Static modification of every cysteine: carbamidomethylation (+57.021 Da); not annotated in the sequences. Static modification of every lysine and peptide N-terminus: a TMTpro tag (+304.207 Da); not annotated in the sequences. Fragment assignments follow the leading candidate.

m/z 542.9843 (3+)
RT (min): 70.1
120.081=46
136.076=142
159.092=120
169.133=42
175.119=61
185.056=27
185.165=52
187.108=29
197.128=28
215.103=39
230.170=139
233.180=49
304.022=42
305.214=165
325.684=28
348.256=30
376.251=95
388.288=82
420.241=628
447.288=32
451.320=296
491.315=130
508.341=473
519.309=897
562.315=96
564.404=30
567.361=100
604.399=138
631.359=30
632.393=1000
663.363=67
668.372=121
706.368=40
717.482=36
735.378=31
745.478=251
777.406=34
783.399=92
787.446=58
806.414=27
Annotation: 632.393 -> b3, 519.309 -> b2, 420.241 -> b1, 508.341 -> y2, 451.320 -> y1, 745.478 -> b4, 305.214 -> cleaved tag, 604.399 -> a3, 491.315 -> a2, 668.372 -> y3, 783.399 -> y4, 215.103 -> int VD, 717.482 -> a4, 187.108 -> int VD-CO
Hits:
* DVIIVDCGK (high)
PTMs: only the fixed ones
Chemical formula: C59[13C]14H125N13[15N]4O21S
Protein: Peptidyl-prolyl cis-trans isomerase B (Ppib, P24368)
Protein positions: 196-204
Residues the ladder does not order: none

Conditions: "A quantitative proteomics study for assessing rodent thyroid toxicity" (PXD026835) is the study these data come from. Species: Rattus norvegicus. Sample conditions: strain: Wistar (RjHan:WI), male; material: liver; fraction: 2. The digestion used trypsin. The instrument in this experiment was Q Exactive HF; ions were fragmented by HCD.